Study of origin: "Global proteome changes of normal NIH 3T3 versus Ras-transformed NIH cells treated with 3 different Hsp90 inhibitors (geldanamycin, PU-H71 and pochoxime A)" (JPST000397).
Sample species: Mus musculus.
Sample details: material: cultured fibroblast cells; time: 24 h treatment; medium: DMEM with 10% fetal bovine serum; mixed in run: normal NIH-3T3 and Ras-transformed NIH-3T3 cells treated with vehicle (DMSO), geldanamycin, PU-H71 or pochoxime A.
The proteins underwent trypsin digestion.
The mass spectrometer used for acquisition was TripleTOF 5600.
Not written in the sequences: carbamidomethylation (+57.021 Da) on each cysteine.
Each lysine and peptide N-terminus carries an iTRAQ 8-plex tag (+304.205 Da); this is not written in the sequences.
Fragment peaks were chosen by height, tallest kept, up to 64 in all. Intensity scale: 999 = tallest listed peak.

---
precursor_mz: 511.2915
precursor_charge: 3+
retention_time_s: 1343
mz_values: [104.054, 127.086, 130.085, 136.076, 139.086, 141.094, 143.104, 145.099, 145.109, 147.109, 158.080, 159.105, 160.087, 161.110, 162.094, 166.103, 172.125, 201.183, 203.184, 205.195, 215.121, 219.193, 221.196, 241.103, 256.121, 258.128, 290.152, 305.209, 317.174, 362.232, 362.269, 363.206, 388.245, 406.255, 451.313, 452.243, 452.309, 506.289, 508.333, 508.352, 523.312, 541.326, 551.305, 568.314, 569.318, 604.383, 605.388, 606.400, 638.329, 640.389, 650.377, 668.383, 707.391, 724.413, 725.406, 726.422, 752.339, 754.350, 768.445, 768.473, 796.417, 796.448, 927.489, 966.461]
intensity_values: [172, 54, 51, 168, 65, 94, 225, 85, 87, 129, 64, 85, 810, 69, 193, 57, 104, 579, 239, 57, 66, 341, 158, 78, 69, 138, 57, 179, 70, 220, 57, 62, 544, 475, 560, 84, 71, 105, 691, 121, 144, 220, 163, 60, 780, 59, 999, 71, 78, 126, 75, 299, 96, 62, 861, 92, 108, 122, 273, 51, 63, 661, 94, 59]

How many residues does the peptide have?
Residues: 9.

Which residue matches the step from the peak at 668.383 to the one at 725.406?
A difference of 57.023 is observed; it matches glycine (G), residue mass 57.021.

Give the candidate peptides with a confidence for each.
TYVGAMPGK
Est. probability: 99%

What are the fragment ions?
mz,ion
451.31,y1
508.33,y2
605.39,y3
406.26,b1
569.32,b2
668.38,b3
725.41,b4
796.45,b5
927.49,b6
551.31,b2-H2O
650.38,b3-H2O
707.39,b4-H2O
541.33,a2
640.39,a3
768.45,a5
104.05,immonium M
136.08,immonium Y
305.21,whole tag

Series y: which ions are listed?
y1, y2 and y3.

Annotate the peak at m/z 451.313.
The peak at m/z 451.313 belongs to y1, i.e. the last residue (K), charge 1+.

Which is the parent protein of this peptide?
Lon protease homolog, mitochondrial (Lonp1, Q8CGK3), residues 553 to 561.